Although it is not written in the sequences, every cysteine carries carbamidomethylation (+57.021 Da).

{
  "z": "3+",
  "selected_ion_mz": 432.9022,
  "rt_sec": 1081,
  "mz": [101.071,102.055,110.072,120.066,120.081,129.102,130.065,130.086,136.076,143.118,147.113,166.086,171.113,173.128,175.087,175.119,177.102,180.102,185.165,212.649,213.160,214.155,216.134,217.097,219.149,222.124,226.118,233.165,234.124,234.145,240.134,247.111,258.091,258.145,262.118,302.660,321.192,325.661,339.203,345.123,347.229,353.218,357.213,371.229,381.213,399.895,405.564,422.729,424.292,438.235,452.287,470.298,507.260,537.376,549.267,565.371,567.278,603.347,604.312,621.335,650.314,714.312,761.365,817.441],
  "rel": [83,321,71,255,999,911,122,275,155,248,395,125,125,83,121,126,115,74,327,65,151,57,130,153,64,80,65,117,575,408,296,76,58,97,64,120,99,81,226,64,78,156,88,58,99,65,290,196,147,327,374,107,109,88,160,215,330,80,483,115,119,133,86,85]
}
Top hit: EKVILM[+15.9949]EGFSK
Est. probability: 99%
Modified residues: oxidation on M6
Chemical formula: C58H97N13O18S
Monoisotopic mass: 1295.6795 Da
Mass error: +4.0 ppm
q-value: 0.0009
Protein: Aminotransferase (COPRO5265_1194, B5Y9Q5)
Protein positions: 227-237
Species: Coprothermobacter proteolyticus
Residues the ladder does not order: E1-K2
Peak annotations:
ion	m/z
a1	102.055
immonium F	120.081
y1-H2O	129.102
y1-NH3	130.086
y1	147.113
int(VI-CO)	185.165
int(VI)	213.160
y2-H2O	216.134
y2	234.145
b2-H2O	240.134
b2	258.145
b3-H2O	339.203
b3	357.213
y3	381.213
y4	438.235
b4-H2O	452.287
b4	470.298
y5-H2O	549.267
b5-H2O	565.371
y5	567.278
y6-CH4SO	650.314
y6	714.312

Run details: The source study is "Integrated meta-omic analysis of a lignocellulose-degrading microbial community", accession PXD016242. A cellulose-degrading, methane-producing microbial consortium (SEM1b) enriched from a biogas reactor was grown on spruce cellulose and sampled over its life cycle at eight time points in triplicate flasks. Metaproteomics, with metatranscriptomics and metabolomics, was used to estimate absolute protein and RNA levels and protein-to-RNA ratios per population over time. The sample: organism: SEM1b microbial consortium (Ruminiclostridium thermocellum, Coprothermobacter proteolyticus, Methanothermobacter thermautotrophicus and others); material: cells from culture; medium: spruce cellulose medium; time: 38 h. The digesting enzyme was trypsin. Fragmentation: HCD; instrument: Q Exactive.